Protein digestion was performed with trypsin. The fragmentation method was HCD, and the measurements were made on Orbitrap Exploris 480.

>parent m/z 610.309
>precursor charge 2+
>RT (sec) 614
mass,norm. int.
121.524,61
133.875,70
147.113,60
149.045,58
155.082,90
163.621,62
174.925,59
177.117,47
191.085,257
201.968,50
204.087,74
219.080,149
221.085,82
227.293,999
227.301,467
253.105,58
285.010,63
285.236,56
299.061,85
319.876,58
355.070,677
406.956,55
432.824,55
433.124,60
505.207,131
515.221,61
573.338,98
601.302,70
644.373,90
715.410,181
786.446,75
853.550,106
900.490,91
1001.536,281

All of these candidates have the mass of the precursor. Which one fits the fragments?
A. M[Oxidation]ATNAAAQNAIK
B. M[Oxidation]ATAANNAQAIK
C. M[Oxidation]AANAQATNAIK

A - M[Oxidation]ATNAAAQNAIK.

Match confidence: 99%
Fragment ions: 147.113 y1, 155.082 b2-CH4SO, 191.085 a2, 219.080 b2, 505.207 b5, 573.338 y5, 601.302 precursor-H2O^2, 644.373 y6, 715.410 y7, 786.446 y8, 900.490 y9, 1001.536 y10